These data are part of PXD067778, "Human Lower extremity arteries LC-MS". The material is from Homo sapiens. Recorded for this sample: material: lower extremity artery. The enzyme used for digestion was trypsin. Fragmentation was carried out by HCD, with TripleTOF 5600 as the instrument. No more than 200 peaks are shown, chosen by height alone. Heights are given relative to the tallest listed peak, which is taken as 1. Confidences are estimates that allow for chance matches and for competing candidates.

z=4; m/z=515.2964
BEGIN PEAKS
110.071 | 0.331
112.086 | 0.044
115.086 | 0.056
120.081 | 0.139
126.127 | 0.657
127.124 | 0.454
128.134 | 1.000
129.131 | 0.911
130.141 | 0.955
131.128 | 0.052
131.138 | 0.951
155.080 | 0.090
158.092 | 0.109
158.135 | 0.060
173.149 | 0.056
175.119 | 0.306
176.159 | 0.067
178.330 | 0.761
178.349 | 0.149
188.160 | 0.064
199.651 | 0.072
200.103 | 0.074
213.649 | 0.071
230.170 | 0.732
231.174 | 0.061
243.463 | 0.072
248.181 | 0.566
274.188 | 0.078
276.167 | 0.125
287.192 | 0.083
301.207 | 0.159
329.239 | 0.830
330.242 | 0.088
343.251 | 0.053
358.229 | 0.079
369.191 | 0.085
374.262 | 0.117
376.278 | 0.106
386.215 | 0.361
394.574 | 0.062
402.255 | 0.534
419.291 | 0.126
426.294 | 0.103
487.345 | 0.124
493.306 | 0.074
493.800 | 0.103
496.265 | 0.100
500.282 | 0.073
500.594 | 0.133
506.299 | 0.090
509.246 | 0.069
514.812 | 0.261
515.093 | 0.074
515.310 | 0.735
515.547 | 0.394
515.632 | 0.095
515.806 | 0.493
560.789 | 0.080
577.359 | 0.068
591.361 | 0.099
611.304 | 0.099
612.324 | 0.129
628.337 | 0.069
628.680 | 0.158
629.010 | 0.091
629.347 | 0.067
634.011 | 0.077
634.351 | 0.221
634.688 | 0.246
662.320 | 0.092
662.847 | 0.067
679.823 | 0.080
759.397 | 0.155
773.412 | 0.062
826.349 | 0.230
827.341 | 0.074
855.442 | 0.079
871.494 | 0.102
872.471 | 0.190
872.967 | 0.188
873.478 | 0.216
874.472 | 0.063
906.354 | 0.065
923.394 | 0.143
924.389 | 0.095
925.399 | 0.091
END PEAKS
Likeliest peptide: (tmt)-LK(tmt)HTENTFSRPGGR - 0.99
Modified residues: a TMT 6/10/11-plex tag on the N-terminus and a TMT 6/10/11-plex tag on K2 | Share of listed intensity explained: 47% | Backbone bonds with an ion: 9 of 13 | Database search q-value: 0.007 | Protein match: Caldesmon (CALD1, Q05682) | Precursor neutral mass: 2057.156 Da | Order taken from the database: T7-S9, P11-G13
Peak annotations:
ion	m/z
imm(H)	110.071
imm(R-NH3)	112.086
imm(F)	120.081
tag reporter	126.127
tag reporter	127.124
tag reporter	128.134
tag reporter	129.131
tag reporter	130.141
tag reporter	131.138
y1-NH3	158.092
y1	175.119
whole tag	230.170
whole tag+i	231.174
b1	343.251
y4-NH3	369.191
y4	386.215
b6³⁺	394.574
b3²⁺	419.291
y9²⁺	496.265
b9³⁺	506.299
y10²⁺	560.789
b6²⁺	591.361
y11²⁺	611.304
y6-NH3	612.324
b13³⁺	628.680
b13³⁺+i	629.010
b13³⁺+2i	629.347
y12²⁺	679.823
y7-NH3	759.397